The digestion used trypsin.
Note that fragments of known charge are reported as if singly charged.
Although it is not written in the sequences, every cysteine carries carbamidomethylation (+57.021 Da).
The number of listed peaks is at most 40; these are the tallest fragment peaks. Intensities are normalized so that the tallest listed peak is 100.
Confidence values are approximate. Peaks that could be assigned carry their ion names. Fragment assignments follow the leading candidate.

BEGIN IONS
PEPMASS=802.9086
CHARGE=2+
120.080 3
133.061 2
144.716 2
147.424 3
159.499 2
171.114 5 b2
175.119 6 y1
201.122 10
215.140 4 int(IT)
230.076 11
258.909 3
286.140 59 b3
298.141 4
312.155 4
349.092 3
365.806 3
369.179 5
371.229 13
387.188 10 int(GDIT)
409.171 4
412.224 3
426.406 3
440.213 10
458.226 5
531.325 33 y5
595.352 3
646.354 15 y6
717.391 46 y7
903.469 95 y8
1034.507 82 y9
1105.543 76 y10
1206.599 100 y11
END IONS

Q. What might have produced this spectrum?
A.
  LGDITAMWADATLAR	firm

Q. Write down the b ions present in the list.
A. b2 and b3.

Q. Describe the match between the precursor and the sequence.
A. The calculated m/z equals 802.9087; accordingly, the error equals -0.1 ppm.

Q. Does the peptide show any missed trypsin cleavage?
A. None.